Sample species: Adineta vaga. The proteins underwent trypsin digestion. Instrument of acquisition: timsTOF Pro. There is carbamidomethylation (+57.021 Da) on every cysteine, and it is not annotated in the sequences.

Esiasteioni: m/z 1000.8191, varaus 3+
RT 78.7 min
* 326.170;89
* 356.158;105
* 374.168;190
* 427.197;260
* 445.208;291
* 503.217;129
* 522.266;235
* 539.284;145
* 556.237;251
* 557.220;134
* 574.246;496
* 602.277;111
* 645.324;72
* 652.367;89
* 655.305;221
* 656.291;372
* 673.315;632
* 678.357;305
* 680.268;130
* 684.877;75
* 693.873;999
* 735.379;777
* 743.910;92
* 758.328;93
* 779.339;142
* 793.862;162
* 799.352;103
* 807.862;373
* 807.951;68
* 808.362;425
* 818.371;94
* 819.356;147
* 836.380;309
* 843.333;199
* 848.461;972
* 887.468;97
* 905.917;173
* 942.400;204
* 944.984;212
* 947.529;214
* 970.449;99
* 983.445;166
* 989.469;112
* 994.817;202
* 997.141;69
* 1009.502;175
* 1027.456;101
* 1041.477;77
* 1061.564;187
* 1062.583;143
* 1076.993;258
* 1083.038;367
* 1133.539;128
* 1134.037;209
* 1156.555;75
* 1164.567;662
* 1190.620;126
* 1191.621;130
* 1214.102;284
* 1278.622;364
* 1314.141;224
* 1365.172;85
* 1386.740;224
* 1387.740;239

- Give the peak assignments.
  522.266 [y5], 678.357 [y7 +GV], 735.379 [y8 +G], 848.461 [y9 +L], 947.529 [y10 +V], 1061.564 [y11 +N], 1190.620 [y12 +E], 1386.740 [y14 +PV], 693.873 [y14^2+], 887.468 [y17^2+ +CKV], 944.984 [y18^2+ +D], 1009.502 [y19^2+ +E], 1083.038 [y20^2+ +F], 1164.567 [y21^2+ +Y], 1214.102 [y22^2+ +V], 1278.622 [y23^2+ +E], 1314.141 [y24^2+ +A], 374.168 [b4], 445.208 [b5 +A], 574.246 [b6 +E], 673.315 [b7 +V], 836.380 [b8 +Y], 983.445 [b9 +F], 758.328 [b13^2+], 807.862 [b14^2+ +V], 905.917 [b16^2+ +PV], 970.449 [b17^2+ +E], 1027.456 [b18^2+ +N], 1076.993 [b19^2+ +V], 1133.539 [b20^2+ +L], 356.158 [b4-18], 427.197 [b5-18], 556.237 [b6-18], 557.220 [b6-17], 655.305 [b7-18], 656.291 [b7-17], 818.371 [b8-18], 819.356 [b8-17], 799.352 [b14-17^2+], 645.324 [a7], 994.817 [p-18^3+], 326.170 [PVE internal], 539.284 [PVENV internal], 652.367 [PVENVL internal], 808.362 [b14^2+ iso1], 1134.037 [b20^2+ iso1], 1191.621 [y12 iso1], 1387.740 [y14 iso1]

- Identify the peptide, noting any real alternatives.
  ASNTAEVYFEDCKVPVENVLGGVGNGFK
Probability: 99%

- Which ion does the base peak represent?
  The signal at m/z 693.873 corresponds to y14^2+, namely the last 14 residues (PVENVLGGVGNGFK), charge 2+.

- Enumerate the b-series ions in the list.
  b4, b5, b6, b7, b8, b9, b13, b14, b16, b17, b18, b19 and b20.

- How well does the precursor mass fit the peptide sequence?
  A theoretical m/z of 1000.8184 puts the error at +0.7 ppm.